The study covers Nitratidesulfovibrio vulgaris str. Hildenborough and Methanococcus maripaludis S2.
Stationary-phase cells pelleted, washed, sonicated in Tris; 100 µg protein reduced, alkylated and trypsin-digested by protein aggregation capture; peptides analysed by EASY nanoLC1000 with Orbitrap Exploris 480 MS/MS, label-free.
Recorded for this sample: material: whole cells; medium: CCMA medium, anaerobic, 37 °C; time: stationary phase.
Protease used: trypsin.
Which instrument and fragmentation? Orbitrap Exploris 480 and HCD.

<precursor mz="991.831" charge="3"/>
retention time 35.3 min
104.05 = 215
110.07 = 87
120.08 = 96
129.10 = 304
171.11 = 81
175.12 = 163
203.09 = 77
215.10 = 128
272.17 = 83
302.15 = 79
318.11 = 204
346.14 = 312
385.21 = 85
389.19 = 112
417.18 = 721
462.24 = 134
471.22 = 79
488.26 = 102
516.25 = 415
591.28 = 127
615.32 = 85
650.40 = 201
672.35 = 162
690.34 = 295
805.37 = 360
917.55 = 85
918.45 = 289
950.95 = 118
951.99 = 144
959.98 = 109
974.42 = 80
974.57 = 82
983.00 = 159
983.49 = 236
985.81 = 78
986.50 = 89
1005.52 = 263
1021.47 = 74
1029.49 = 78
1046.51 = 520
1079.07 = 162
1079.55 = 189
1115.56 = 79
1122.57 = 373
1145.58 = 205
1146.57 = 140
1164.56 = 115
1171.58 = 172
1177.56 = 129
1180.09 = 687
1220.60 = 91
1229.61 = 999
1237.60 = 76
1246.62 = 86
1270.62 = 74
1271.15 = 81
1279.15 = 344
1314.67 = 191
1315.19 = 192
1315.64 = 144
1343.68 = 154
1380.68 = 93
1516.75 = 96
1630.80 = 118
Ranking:
- VDMAVVDSFGRPIENPTVQIDVESAER, probability 0.99
Explained intensity: 74%; Taxon: Methanococcus maripaludis; Measured neutral mass: 2972.471 Da; Residues the ladder does not order: V1-D2, S8-F9, P12-E14, S24-E26
Peak annotations: y1 +R 175.12; y4 +SAE 462.24; y5 +E 591.28; y6 +V 690.34; y7 +D 805.37; y8 +I 918.45; y9 +Q 1046.51; y10 +V 1145.58; y11 +T 1246.62; y12 +P 1343.68; y12++ 672.35; y18++ 1005.52; y20++ +SF 1122.57; y21++ +D 1180.09; y22++ +V 1229.61; y23++ +V 1279.15; y24++ +A 1314.67; b2 +VD 215.10; b3 +M 346.14; b4 +A 417.18; b5 +V 516.25; b6 +V 615.32; b10 1021.47; b11 +R 1177.56; b14 +PIE 1516.75; b15 +N 1630.80; y9-NH3 1029.49; y21-NH3++ 1171.58; y22-H2O++ 1220.60; y23-NH3++ 1270.62; a4 389.19; a5 488.26; precursor-H2O+++ 985.81; internal AV 171.11; internal MA 203.09; internal MAV 302.15; internal DMA 318.11; internal AVVD 385.21; imm(M) 104.05; imm(F) 120.08